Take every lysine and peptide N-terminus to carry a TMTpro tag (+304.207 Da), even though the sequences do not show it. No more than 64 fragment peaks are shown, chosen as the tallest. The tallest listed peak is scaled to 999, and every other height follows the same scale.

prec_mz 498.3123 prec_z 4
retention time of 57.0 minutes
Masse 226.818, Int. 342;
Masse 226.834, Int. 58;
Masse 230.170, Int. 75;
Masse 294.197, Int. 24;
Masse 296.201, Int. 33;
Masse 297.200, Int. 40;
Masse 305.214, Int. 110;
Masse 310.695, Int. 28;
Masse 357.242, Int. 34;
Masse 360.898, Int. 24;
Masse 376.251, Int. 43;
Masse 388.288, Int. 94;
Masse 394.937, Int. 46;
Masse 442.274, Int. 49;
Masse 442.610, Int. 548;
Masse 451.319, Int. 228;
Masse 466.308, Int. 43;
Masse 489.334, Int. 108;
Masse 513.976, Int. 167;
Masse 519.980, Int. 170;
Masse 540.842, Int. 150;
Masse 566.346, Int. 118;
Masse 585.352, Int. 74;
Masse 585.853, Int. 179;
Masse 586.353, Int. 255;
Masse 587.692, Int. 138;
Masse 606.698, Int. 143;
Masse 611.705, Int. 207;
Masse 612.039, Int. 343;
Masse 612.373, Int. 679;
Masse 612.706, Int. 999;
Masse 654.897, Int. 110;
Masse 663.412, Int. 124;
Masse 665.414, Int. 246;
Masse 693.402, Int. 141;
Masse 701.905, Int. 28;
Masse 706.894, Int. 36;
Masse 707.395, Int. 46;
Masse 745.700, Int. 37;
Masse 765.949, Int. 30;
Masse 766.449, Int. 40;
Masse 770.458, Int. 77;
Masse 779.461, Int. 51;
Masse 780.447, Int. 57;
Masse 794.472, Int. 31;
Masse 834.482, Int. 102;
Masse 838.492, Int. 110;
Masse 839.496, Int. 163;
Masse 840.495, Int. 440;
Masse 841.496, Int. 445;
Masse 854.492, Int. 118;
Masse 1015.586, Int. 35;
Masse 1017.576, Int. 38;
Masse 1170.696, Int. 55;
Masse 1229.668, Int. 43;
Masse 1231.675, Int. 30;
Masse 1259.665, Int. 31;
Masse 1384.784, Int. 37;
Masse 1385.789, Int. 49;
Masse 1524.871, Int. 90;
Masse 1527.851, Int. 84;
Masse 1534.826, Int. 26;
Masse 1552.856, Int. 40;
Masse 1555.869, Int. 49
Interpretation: RGFKLDVDK
Match confidence: 0.75
Alternative assignments: n/a
Neutral mass: 1989.220 Da
Peak labels: 305.214: intact tag, 442.610: b6+++, 451.319: y1, 513.976: b8+++, 540.842: b4-NH3++, 566.346: y2, 654.897: b6-NH3++, 663.412: b6++, 770.458: b8++, 780.447: y4

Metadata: Protein cleavage by trypsin. Acquisition instrument: Orbitrap Fusion Lumos.